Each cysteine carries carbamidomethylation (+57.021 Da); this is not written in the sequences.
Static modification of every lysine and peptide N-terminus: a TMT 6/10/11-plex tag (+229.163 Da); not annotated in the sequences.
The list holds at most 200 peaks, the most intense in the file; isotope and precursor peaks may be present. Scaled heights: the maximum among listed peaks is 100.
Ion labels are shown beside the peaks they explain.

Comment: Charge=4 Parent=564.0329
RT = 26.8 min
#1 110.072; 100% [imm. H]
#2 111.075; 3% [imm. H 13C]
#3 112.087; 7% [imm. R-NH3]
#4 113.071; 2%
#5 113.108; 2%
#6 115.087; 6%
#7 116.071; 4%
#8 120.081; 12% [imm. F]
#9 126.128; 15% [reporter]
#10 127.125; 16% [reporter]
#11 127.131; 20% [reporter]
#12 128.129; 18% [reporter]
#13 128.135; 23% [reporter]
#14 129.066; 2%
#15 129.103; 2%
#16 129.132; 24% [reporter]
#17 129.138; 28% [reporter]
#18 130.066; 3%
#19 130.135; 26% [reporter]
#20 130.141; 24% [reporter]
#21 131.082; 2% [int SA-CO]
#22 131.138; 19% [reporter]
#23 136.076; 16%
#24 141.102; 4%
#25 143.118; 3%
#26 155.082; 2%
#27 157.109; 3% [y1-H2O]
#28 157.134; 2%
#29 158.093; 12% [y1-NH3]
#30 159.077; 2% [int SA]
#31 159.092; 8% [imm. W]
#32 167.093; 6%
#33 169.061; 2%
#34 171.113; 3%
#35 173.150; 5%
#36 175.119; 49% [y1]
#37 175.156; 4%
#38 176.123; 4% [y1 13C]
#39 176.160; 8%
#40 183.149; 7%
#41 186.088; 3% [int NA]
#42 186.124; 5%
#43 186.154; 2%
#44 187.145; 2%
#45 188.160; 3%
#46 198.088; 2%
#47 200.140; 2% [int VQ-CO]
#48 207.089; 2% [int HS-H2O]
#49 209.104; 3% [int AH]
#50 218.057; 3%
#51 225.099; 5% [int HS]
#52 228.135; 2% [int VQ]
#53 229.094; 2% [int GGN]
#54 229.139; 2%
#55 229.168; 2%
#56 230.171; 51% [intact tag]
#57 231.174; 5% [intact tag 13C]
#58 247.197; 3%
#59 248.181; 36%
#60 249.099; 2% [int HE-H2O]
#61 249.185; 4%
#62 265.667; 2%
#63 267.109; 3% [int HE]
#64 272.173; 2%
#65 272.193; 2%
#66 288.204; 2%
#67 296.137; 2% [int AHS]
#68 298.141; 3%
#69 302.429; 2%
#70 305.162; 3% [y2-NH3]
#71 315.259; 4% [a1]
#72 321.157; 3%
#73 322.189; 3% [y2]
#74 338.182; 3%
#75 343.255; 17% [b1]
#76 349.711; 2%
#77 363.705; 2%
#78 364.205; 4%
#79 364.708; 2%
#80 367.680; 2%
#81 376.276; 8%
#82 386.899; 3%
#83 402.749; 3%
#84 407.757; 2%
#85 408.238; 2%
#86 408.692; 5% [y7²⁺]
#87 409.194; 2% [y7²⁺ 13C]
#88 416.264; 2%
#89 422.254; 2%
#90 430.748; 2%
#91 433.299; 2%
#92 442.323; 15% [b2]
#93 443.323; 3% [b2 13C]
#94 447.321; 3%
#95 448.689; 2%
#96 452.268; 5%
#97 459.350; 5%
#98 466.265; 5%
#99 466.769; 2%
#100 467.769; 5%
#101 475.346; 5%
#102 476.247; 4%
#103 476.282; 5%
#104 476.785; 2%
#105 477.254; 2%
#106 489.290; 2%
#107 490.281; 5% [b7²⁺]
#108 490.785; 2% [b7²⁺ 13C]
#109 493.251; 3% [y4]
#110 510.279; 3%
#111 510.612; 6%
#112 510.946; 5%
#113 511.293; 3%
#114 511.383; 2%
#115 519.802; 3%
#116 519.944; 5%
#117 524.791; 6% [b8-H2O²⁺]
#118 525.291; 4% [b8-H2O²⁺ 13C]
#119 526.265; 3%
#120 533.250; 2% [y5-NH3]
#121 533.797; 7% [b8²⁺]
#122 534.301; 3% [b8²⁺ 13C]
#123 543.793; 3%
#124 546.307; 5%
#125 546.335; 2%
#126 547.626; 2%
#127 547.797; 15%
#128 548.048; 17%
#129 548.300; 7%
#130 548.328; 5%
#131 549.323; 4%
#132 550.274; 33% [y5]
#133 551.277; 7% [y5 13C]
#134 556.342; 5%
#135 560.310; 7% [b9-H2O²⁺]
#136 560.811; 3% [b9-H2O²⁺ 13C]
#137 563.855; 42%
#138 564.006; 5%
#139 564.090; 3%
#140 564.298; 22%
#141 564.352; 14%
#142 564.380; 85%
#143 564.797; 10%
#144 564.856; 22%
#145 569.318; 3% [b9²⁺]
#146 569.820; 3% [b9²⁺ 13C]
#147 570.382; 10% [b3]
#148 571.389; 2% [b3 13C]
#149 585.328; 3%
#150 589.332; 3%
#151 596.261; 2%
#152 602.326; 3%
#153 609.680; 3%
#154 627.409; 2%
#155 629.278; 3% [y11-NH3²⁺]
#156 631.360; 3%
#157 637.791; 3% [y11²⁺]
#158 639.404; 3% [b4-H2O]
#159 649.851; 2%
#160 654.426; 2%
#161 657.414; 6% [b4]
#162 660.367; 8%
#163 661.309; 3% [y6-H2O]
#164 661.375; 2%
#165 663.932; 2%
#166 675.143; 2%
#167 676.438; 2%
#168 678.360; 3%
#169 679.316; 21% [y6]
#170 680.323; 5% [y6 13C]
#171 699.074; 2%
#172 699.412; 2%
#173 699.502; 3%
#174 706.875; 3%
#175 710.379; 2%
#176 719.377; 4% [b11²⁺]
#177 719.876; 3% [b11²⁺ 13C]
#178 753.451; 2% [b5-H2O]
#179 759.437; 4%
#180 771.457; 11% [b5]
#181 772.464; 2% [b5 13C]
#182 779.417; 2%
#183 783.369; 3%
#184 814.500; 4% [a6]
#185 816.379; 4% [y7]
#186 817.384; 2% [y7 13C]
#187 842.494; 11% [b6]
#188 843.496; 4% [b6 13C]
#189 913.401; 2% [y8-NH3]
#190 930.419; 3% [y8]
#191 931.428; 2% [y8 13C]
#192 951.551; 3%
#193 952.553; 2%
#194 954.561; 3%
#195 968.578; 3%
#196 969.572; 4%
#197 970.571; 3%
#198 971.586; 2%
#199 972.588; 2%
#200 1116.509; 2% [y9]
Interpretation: IVQSNAHSAWNHEGGNFR
Est. probability: 0.99
Elemental formula: C95[13C]4H146N31[15N]O29; Explained intensity: 54%; Cleavages seen: 16 of 17; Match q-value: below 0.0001; Precursor neutral mass: 2252.102 Da; Stretches of unproven order: G15-N16

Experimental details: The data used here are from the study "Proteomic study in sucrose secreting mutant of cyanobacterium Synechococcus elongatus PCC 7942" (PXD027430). The sample analysed here came from Synechococcus elongatus PCC 7942 = FACHB-805. Experimental condition: strain: PCC 7942. The proteins underwent trypsin digestion. The experiment used Q Exactive HF as its mass spectrometer.